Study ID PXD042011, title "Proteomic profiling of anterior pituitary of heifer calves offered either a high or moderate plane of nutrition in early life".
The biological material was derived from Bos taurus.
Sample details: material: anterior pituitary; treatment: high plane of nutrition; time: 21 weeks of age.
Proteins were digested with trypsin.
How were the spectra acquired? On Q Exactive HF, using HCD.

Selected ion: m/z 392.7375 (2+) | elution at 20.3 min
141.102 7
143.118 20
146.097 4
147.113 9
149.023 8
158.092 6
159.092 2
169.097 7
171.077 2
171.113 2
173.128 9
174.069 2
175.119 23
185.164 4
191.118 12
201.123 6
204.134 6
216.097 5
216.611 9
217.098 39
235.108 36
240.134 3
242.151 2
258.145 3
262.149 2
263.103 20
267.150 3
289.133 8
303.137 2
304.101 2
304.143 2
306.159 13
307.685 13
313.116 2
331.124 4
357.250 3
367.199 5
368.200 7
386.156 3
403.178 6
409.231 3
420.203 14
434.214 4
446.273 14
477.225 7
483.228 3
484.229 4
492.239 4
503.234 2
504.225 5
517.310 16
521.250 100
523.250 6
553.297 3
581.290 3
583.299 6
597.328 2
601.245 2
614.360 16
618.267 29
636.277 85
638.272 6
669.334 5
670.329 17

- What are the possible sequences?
  GLPAATVR
ID confidence: strong

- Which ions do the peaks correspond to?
  * 143.118 = a2
* 158.092 = y1-NH3
* 171.113 = b2
* 175.119 = y1
* 307.685 = y6^2+
* 446.273 = y4
* 517.310 = y5
* 614.360 = y6

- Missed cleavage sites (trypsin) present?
  No missed sites.

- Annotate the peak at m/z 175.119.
  Ion y1 is the peak at m/z 175.119: the last residue (R), charge 1+.